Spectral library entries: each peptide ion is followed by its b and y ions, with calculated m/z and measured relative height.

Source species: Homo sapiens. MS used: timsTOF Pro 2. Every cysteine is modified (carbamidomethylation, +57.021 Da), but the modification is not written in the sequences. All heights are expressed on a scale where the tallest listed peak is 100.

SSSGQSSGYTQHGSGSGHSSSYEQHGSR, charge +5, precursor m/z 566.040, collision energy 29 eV
> (319.172,20) (y3)
> (447.183,59) (b5)
> (456.231,71) (y4)
> (482.218,81) (y8++)
> (525.734,100) (y9++)
> (569.250,96) (y10++)
> (584.290,54) (y5)
> (666.290,89) (y12++)
> (709.806,61) (y13++)
> (713.333,48) (y6)
> (810.343,52) (y16++)
> (876.396,73) (y7)
> (878.873,65) (y17++)
> (932.378,59) (b20++)
> (963.428,48) (y8)
> (1050.460,25) (y9)
> (1137.492,81) (y10)
> (1146.984,38) (y22++)
> (1190.500,74) (y23++)

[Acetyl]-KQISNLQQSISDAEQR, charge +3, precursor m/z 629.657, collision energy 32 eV
> (299.171,48) (b2)
> (303.178,35) (y2)
> (363.711,27) (b6++)
> (412.255,35) (b3)
> (427.740,25) (b7++)
> (432.220,35) (y3)
> (491.769,31) (b8++)
> (499.287,15) (b4)
> (503.257,27) (y4)
> (517.249,29) (y9++)
> (535.285,25) (b9++)
> (581.278,25) (y10++)
> (613.330,33) (b5)
> (618.284,28) (y5)
> (705.316,100) (y6)
> (726.414,34) (b6)
> (818.400,34) (y7)
> (854.473,18) (b7)
> (905.432,26) (y8)
> (982.532,16) (b8)
> (1033.491,43) (y9)
> (1069.564,16) (b9)
> (1161.549,7) (y10)

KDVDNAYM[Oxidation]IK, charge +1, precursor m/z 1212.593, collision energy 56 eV
> (570.296,97) (y4)
> (572.267,92) (b5)
> (641.333,52) (y5)
> (643.305,77) (b6)
> (755.376,55) (y6)
> (806.368,100) (b7)
> (870.403,86) (y7)
> (953.403,83) (b8)
> (969.471,73) (y8)
> (1066.487,82) (b9)
> (1084.498,77) (y9)

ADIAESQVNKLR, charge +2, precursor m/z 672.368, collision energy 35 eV
> (300.155,29) (b3)
> (500.235,33) (b5)
> (530.341,23) (y4)
> (587.267,28) (b6)
> (629.409,34) (y5)
> (715.326,74) (b7)
> (757.468,63) (y6)
> (814.394,29) (b8)
> (844.500,100) (y7)
> (928.437,17) (b9)
> (973.543,80) (y8)
> (1044.580,42) (y9)
> (1157.664,48) (y10)

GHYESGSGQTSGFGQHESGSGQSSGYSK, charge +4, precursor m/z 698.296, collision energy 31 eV
> (388.154,27) (b8++)
> (407.190,60) (y8++)
> (452.183,48) (b9++)
> (454.230,51) (y4)
> (487.194,34) (b4)
> (502.707,89) (b10++)
> (541.262,19) (y5)
> (546.223,22) (b11++)
> (574.226,25) (b5)
> (587.255,42) (y12++)
> (628.294,31) (y6)
> (631.247,48) (b6)
> (648.268,21) (b13++)
> (718.279,47) (b7)
> (719.813,37) (y14++)
> (748.324,65) (y15++)
> (756.352,26) (y7)
> (775.301,69) (b8)
> (813.374,48) (y8)
> (850.369,100) (y17++)
> (893.885,75) (y18++)
> (903.359,89) (b9)
> (944.409,51) (y19++)
> (945.885,80) (b19++)
> (957.427,48) (y10)
> (989.402,33) (b20++)
> (1004.407,40) (b10)
> (1008.438,7) (y20++)
> (1044.459,16) (y11)
> (1173.502,15) (y12)

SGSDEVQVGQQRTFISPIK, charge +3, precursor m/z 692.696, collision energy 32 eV
> (232.093,18) (b3)
> (347.120,17) (b4)
> (357.250,23) (y3)
> (444.282,10) (y4)
> (476.162,34) (b5)
> (545.324,12) (y9++)
> (557.366,17) (y5)
> (575.231,34) (b6)
> (609.354,10) (y10++)
> (636.302,15) (b12++)
> (637.864,100) (y11++)
> (686.826,9) (b13++)
> (687.399,74) (y12++)
> (703.289,25) (b7)
> (751.428,25) (y13++)
> (800.962,60) (y14++)
> (802.358,17) (b8)
> (805.482,23) (y7)
> (859.379,27) (b9)
> (860.418,14) (b16++)
> (865.483,23) (y15++)
> (922.997,34) (y16++)
> (966.513,54) (y17++)
> (995.024,22) (y18++)
> (1274.722,17) (y11)
> (1372.645,6) (b13)
> (1373.790,12) (y12)

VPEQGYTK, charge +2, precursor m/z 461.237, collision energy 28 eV
> (411.224,19) (y3)
> (454.230,38) (b4)
> (468.245,17) (y4)
> (596.304,69) (y5)
> (674.314,15) (b6)
> (725.346,100) (y6)
> (775.362,19) (b7)
> (822.399,90) (y7)

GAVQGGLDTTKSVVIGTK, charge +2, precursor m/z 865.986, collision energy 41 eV
> (248.160,94) (y2)
> (305.182,80) (y3)
> (356.193,87) (b4)
> (418.266,87) (y4)
> (470.236,15) (b6)
> (517.334,35) (y5)
> (583.320,34) (b7)
> (698.347,17) (b8)
> (703.435,68) (y7)
> (799.394,54) (b9)
> (900.442,31) (b10)
> (932.578,73) (y9)
> (1028.537,31) (b11)
> (1033.625,32) (y10)
> (1115.569,86) (b12)
> (1148.652,86) (y11)
> (1214.638,39) (b13)
> (1318.758,100) (y13)
> (1375.779,65) (y14)

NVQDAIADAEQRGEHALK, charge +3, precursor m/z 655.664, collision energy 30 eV
> (260.197,10) (y2)
> (342.177,15) (b3)
> (457.204,7) (b4)
> (468.293,6) (y4)
> (469.762,9) (y8++)
> (528.241,6) (b5)
> (569.802,8) (y10++)
> (627.315,17) (y11++)
> (641.325,8) (b6)
> (654.357,7) (y6)
> (656.318,8) (b12++)
> (662.834,35) (y12++)
> (712.362,3) (b7)
> (719.376,27) (y13++)
> (754.894,16) (y14++)
> (810.458,5) (y7)
> (812.408,53) (y15++)
> (817.880,5) (b15++)
> (827.389,2) (b8)
> (853.398,2) (b16++)
> (876.437,100) (y16++)
> (898.427,5) (b9)
> (925.971,7) (y17++)
> (938.517,4) (y8)
> (1067.559,4) (y9)
> (1138.596,5) (y10)
> (1155.528,2) (b11)
> (1253.623,4) (y11)
> (1324.660,5) (y12)
> (1437.745,1) (y13)

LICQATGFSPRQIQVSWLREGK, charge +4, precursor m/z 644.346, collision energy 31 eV
> (387.206,25) (b3)
> (487.775,74) (y8++)
> (788.441,100) (y6)
> (798.952,76) (y13++)
> (842.468,60) (y14++)
> (875.473,31) (y7)
> (916.002,50) (y15++)
> (944.513,60) (y16++)
> (974.542,32) (y8)
> (995.037,51) (y17++)
> (1030.555,42) (y18++)
> (1094.585,22) (y19++)
> (1102.600,30) (y9)
> (1343.743,62) (y11)

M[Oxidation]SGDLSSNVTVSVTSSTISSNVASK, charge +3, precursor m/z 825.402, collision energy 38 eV
> (235.075,27) (b2)
> (305.182,8) (y3)
> (404.250,27) (y4)
> (407.123,32) (b4)
> (497.264,29) (y10++)
> (518.293,53) (y5)
> (520.207,45) (b5)
> (591.304,18) (y12++)
> (605.325,30) (y6)
> (607.239,31) (b6)
> (640.838,13) (y13++)
> (692.357,100) (y7)
> (694.271,10) (b7)
> (733.888,31) (y15++)
> (784.412,27) (y16++)
> (805.441,96) (y8)
> (808.314,67) (b8)
> (906.489,41) (y9)
> (907.383,64) (b9)
> (993.521,86) (y10)
> (1008.430,20) (b10)
> (1034.542,16) (y21++)
> (1080.553,64) (y11)
> (1107.499,16) (b11)
> (1120.566,15) (y23++)
> (1181.601,50) (y12)
> (1194.531,9) (b12)
> (1280.669,27) (y13)
> (1293.599,30) (b13)
> (1367.701,4) (y14)
> (1394.647,21) (b14)
> (1567.817,16) (y16)